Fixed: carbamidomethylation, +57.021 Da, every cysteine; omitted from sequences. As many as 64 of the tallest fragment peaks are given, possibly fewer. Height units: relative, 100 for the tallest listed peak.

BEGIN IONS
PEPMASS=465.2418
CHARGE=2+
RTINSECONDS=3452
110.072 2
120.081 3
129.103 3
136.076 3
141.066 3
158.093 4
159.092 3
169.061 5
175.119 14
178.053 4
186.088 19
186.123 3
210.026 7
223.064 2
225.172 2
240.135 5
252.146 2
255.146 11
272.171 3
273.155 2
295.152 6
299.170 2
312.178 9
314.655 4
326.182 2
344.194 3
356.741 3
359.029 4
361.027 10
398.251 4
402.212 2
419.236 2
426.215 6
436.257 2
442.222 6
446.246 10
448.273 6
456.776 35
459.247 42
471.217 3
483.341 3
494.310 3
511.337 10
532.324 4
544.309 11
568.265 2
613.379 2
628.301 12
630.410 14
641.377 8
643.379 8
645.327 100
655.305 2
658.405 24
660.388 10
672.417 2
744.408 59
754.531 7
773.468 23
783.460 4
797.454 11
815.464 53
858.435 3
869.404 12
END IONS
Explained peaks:
m/z 645.327: y4
m/z 459.247: y3
m/z 186.088: b2
m/z 175.119: y1
m/z 628.301: y4-NH3
m/z 312.178: y2
m/z 442.222: y3-NH3
m/z 295.152: y2-NH3
m/z 169.061: b2-NH3
m/z 314.655: y4-NH3²⁺
m/z 158.093: a2
m/z 471.217: internal WFH
m/z 159.092: imm W
m/z 858.435: y6
m/z 120.081: imm F
m/z 110.072: imm H
Possible peptides: {"ANVWFHR": 0.99}
PTMs: none | Chemical formula: C44H60N14O9 | Monoisotopic mass: 928.4668 Da | Backbone bonds with an ion: 6 of 6 | Peptide ends: one end was not made by the enzyme | Order taken from the database: none

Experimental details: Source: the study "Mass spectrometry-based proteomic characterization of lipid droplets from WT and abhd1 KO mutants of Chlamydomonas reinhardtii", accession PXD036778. Species sampled: Chlamydomonas reinhardtii. Lipid droplets isolated by sucrose gradient flotation from French-press lysed N-starved cells, detergent and salt washed, trypsin digested, nanoLC-MS/MS on Q Exactive HF, label-free. Experimental condition: material: isolated lipid droplets; treatment: nitrogen starvation; genotype: abhd1-1 knockout. Digested with trypsin. The instrument was Q Exactive HF.